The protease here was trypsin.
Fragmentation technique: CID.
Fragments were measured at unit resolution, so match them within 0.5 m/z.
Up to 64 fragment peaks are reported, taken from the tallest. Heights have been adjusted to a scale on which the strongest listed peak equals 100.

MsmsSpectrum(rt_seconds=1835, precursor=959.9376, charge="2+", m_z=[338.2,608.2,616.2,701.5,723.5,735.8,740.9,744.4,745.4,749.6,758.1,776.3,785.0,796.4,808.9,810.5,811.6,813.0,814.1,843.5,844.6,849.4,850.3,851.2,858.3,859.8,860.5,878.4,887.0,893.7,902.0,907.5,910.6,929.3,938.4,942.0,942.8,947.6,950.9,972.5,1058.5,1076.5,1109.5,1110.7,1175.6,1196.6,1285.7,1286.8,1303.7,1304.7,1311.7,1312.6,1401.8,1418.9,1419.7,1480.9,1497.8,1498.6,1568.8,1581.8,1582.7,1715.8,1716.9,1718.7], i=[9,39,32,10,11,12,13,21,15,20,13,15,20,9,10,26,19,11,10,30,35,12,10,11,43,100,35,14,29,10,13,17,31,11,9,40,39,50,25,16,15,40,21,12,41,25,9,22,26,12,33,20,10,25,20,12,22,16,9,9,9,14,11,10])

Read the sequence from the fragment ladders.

The precursor ion (m/z 959.9376, charge 2+) has a neutral mass of 1917.861 Da.

Start at 19.018 (water plus a proton) and follow the y series from the C-terminus:
y(n) 608.2: +589.2 = unidentified residues
y(n) 723.5: +115.3 = D
y(n) 810.5: +87.0 = S
y(n) 947.6: +137.1 = H
y(n) 1076.5: +128.9 = E
y(n) 1175.6: +99.1 = V
y(n) 1303.7: +128.1 = K/Q
y(n) 1418.9: +115.2 = D
y(n) 1581.8: +162.9 = Y
y(n) 1718.7: +136.9 = H
Spacing between the final y ion and MH+: 200.2 = a gap consistent with A + E, or L/I + S, or T + V

With a proton (1.007) as the starting point, the b ladder from the N-terminus reads:
b(n) 338.2: +337.2 = unidentified residues
b(n) 616.2: +278.0 = a gap consistent with D + Y, or F + M, or M + M(+15.99)
b(n) 744.4: +128.2 = K/Q
b(n) 843.5: +99.1 = V
b(n) 972.5: +129.0 = E
b(n) 1109.5: +137.0 = H
b(n) 1196.6: +87.1 = S
b(n) 1311.7: +115.1 = D
b(n) 1497.8: +186.1 = a gap consistent with W, or A + D, or E + G, or S + V
b(n) 1568.8: +71.0 = A
b(n) 1715.8: +147.0 = F
From: last b ion; to: whole peptide (MH+ - H2O); difference: 185.1 = a gap consistent with A + N, or G + K/Q

Sequence with mass gaps: [200.2]HYD(K/Q)VEHSD[186.1]AF[185.1].

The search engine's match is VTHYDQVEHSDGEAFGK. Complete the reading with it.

200.2: VT, 200.116 by calculation
186.1: GE, 186.064 by calculation
185.1: GK, 185.116 by calculation
Total: 1917.849 Da calculated, 1917.861 Da from the precursor.

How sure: 90%
Assigned peaks: 859.8 [y15++], 947.6 [y9], 858.3 [b15++], 1175.6 [y11], 1076.5 [y10], 608.2 [y6], 1311.7 [b11], 616.2 [b5], 910.6 [y16++], 843.5 [b7], 887.0 [b16++], 810.5 [y8], 1303.7 [y12], 950.9 [parent-H2O++], 1196.6 [b10], 1418.9 [y13], 1497.8 [b13], 744.4 [b6], 1109.5 [b9], 1312.6 [b11 M+1], 1419.7 [y13 M+1], 785.0 [b14++], 749.6 [b13++], 972.5 [b8], 1498.6 [b13 M+1], 1058.5 [y10-H2O], 1715.8 [b15], 1304.7 [y12 M+1], 1110.7 [b9 M+1], 1716.9 [b15 M+1], 723.5 [y7], 1718.7 [y15], 1285.7 [y12-H2O], 338.2 [b3], 1581.8 [y14], 1568.8 [b14], 1582.7 [y14 M+1]